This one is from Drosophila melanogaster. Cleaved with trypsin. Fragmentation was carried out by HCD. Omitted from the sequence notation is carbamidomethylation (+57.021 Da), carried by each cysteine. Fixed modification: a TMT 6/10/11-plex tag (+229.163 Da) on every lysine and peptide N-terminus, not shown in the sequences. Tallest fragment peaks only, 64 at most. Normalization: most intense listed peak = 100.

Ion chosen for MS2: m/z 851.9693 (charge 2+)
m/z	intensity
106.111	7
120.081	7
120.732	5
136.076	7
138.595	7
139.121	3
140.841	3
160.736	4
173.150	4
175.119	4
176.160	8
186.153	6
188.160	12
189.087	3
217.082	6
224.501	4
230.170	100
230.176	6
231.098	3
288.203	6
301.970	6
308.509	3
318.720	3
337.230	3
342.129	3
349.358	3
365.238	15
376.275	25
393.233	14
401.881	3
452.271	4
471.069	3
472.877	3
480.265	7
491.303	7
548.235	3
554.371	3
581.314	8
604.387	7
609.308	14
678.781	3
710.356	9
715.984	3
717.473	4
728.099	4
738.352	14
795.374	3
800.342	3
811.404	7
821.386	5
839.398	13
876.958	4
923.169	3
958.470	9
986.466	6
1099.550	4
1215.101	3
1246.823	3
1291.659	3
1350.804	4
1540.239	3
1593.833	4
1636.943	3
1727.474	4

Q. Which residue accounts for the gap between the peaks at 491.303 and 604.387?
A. A difference of 113.084 is observed; it matches leucine or isoleucine (L/I), residue mass 113.084.

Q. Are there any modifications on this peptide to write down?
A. No, none.

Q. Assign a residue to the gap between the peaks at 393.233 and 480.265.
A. The match is serine (S): gap 87.032, residue mass 87.032.

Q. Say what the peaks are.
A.
376.275 y1+ +K
491.303 y2+ +D
604.387 y3+ +I
717.473 y4+ +I
393.233 b1+ +Y
480.265 b2+ +S
609.308 b3+ +E
738.352 b4+ +E
839.398 b5+ +T
986.466 b6+ +F
1099.550 b7+ +I
821.386 b5-H2O+
365.238 a1+
452.271 a2+
581.314 a3+
710.356 a4+
811.404 a5+
958.470 a6+
120.081 F immonium
136.076 Y immonium
230.170 cleaved tag

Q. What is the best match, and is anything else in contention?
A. YSEETFIIDK
Reliability: 99%

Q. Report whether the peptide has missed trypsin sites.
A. There are none.

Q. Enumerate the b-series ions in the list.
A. b1, b2, b3, b4, b5, b6 and b7.